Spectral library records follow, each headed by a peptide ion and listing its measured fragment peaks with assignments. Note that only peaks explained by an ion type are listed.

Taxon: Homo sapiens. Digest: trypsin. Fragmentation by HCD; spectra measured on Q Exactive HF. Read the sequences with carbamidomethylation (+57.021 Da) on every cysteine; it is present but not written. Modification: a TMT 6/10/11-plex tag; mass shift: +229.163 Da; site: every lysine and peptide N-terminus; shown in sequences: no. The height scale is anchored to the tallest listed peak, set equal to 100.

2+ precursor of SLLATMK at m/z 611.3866
227.18 = 3 "internal-LL",
230.17 = 100 "cleaved tag",
289.21 = 19 "a1",
317.20 = 62 "b1",
376.28 = 38 "y1",
402.29 = 26 "a2",
412.28 = 8 "b2-H2O",
430.29 = 61 "b2",
507.32 = 27 "y2",
515.38 = 12 "a3",
525.36 = 2 "b3-H2O",
543.37 = 51 "b3",
586.41 = 3 "a4",
602.38 = 2 "p-H2O++",
608.36 = 32 "y3",
614.41 = 37 "b4",
661.39 = 3 "y4-H2O",
679.40 = 38 "y4",
687.46 = 4 "a5",
697.44 = 11 "b5-H2O",
715.46 = 21 "b5",
774.47 = 2 "y5-H2O",
792.48 = 19 "y5",
818.50 = 2 "a6",
828.48 = 5 "b6-H2O",
846.50 = 4 "b6",
905.57 = 9 "y6"
Confidence in the match: 0.99

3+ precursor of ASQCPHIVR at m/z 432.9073
110.07 = 75 "immonium H",
112.09 = 8 "immonium R-NH3",
133.04 = 76 "immonium C(cam)",
158.09 = 20 "y1-NH3",
175.12 = 87 "y1",
185.16 = 16 "internal-IV-CO",
198.09 = 7 "internal-SQ-H2O",
207.12 = 32 "internal-PH-CO",
213.16 = 9 "internal-IV",
216.10 = 8 "internal-SQ",
223.16 = 36 "internal-HI-CO",
230.17 = 66 "cleaved tag",
235.12 = 88 "internal-PH",
251.15 = 31 "internal-HI",
257.16 = 15 "y2-NH3",
262.67 = 29 "y4++",
273.21 = 19 "a1",
274.19 = 38 "y2",
301.21 = 54 "b1",
311.20 = 6 "y5++",
348.20 = 17 "internal-PHI",
360.24 = 18 "a2",
370.23 = 15 "b2-H2O",
370.25 = 7 "y3-NH3",
387.27 = 67 "y3",
388.24 = 83 "b2",
447.27 = 5 "internal-PHIV",
488.30 = 41 "a3",
498.29 = 14 "b3-H2O",
507.30 = 13 "y4-NH3",
516.30 = 100 "b3",
524.33 = 62 "y4",
604.36 = 6 "y5-NH3",
621.38 = 81 "y5",
648.33 = 42 "a4",
676.33 = 35 "b4",
781.41 = 14 "y6",
996.51 = 8 "y8"
Confidence in the match: 0.99